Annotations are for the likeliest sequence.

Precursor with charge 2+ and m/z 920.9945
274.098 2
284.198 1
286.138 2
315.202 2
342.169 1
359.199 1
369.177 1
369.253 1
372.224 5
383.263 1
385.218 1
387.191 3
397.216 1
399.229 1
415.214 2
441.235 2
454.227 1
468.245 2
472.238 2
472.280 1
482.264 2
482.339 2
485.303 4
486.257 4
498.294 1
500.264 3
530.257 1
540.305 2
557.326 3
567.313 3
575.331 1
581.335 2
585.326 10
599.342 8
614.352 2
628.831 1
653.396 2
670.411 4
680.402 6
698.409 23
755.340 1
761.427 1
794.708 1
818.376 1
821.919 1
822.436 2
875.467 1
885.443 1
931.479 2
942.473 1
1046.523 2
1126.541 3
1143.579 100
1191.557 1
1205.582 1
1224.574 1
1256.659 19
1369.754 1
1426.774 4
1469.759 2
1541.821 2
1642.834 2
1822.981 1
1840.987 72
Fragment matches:
315.202	y3 +PAK
372.224	y4 +G
485.303	y5 +L
614.352	y6 +E
761.427	y7 +F
875.467	y8 +N
1046.523	y10 +NG
1143.579	y11 +P
1256.659	y12 +L
628.831	y12^2+
1369.754	y13 +L
1426.774	y14 +G
1541.821	y15 +D
1642.834	y16 +T
821.919	y16^2+
415.214	b4
472.238	b5 +G
585.326	b6 +L
698.409	b7 +L
1469.759	b14
1126.541	y11-17
454.227	b5-18
567.313	b6-18
680.402	b7-18
557.326	a6
670.411	a7
1840.987	prec
284.198	int GLL
286.138	int DGL
Peptide: VVTDGLLPNGNFELGPAK 0.99
Mods: none; Formula: C83H133N21O26; Calculated mass: 1839.9731 Da; Precursor error: +0.8 ppm; Intensity explained: 82%; Cleavages seen: 13 of 17; Termini: one end was not made by the enzyme; Order taken from the database: N9-G10, P16-K18

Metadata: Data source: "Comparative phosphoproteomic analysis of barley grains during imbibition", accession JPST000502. The study asks how after-ripening, which reduces grain dormancy, changes phosphosignaling in barley embryos during water imbibition. Freshly harvested and after-ripened half-grains were imbibed for 0, 1, 3 and 10 h, and the phosphoproteomes of the dissected embryos were compared. Sample conditions: organism: Hordeum vulgare; strain: Golden Promise; material: embryo; extract: phosphopeptide enrichment (HAMMOC, titania). The proteins underwent trypsin digestion. Instrument | TripleTOF 5600.